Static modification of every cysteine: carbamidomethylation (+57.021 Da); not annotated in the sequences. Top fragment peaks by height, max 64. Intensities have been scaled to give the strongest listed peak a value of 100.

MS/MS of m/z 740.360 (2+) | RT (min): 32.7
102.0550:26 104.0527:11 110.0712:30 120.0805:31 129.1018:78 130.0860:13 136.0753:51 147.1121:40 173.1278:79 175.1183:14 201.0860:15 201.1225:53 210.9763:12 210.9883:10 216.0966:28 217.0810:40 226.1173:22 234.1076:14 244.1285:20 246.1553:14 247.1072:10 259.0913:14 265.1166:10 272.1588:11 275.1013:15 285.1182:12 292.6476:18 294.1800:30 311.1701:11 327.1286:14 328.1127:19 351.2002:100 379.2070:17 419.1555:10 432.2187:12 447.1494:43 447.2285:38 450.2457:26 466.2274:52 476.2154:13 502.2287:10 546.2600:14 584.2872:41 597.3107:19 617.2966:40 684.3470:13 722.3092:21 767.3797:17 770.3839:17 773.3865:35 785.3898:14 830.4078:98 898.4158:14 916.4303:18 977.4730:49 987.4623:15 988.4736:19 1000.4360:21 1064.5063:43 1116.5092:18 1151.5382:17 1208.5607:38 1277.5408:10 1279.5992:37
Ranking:
  SIAGSSFGGVANGEAR, very strong
Modified residues: none | Chemical formula: C61H98N20O23 | Calculated mass: 1478.7114 Da | Bond coverage: 12 of 15 | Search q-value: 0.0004 | Protein: Trichohyalin-like isoform X1 (LOC116302387, A0A6P8IMB6) | Protein positions: 2620-2635 | Residues the ladder does not order: S1-I2, G9-V10, G13-E14
Peak identities: 175.1183 y1, 246.1553 y2, 432.2187 y4, 546.2600 y5, 617.2966 y6, 773.3865 y8, 830.4078 y9, 977.4730 y10, 1064.5063 y11, 1151.5382 y12, 1208.5607 y13, 1279.5992 y14, 201.1225 b2, 272.1588 b3, 311.1701 b4-H2O, 173.1278 a2, 216.0966 int(AGS), 102.0550 Imm-E, 120.0805 Imm-F

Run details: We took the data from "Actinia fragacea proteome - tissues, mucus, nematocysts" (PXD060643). Derived from Actinia fragacea. Recorded for this sample: extract: SDT buffer protein extract, trypsin digest. Protease: trypsin. The measurements used Q Exactive HF as the mass spectrometer and HCD for fragmentation.